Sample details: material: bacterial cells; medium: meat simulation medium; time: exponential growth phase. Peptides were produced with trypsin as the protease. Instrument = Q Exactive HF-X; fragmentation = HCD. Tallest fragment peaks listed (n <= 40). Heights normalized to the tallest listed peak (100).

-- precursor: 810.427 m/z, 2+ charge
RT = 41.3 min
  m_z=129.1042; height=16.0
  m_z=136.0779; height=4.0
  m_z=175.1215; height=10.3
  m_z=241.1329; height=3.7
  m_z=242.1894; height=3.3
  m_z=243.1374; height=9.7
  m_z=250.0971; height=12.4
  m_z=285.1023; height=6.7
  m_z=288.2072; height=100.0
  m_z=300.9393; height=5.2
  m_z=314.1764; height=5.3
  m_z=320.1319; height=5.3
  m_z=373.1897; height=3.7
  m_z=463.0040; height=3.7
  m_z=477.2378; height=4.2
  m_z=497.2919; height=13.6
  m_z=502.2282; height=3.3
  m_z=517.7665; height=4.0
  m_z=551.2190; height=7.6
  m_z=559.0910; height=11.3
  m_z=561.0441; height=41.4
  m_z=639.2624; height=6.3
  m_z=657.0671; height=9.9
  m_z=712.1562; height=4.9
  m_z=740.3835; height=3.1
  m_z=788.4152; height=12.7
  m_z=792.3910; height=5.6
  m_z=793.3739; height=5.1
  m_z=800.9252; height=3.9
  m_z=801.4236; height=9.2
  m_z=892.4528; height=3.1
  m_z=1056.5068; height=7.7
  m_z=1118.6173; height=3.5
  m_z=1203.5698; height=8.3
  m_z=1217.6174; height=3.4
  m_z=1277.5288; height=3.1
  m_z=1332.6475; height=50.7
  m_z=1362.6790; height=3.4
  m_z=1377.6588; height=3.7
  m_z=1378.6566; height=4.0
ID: TRDEILSTTAEDIR
Confidence: 0.99
Alternatives: none found
Modifications: none
Elemental formula: C66H114N20O27
Calculated monoisotopic mass: 1618.8162 Da
Cleavages seen: 7 of 13
Precursor neutral mass: 1618.839 Da
Stretches of unproven order: T1-R2, S7-E11
Interpreted peaks: {"175.12": "y_1", "288.21": "y_2", "892.45": "y_8", "1118.62": "y_10", "1362.68": "y_12", "373.19": "b_3", "502.23": "b_4", "1217.62": "b_11", "1332.65": "b_12", "241.13": "b_2-NH3", "801.42": "p-H2O 2+", "243.14": "internal EI"}
Likely interfering peptide: TAM[Oxidation]VFGQMNEPPGAR (2+), giving b_3 320.13, y_5 497.29, y_7 740.38, y_10 1056.51, y_11 1203.57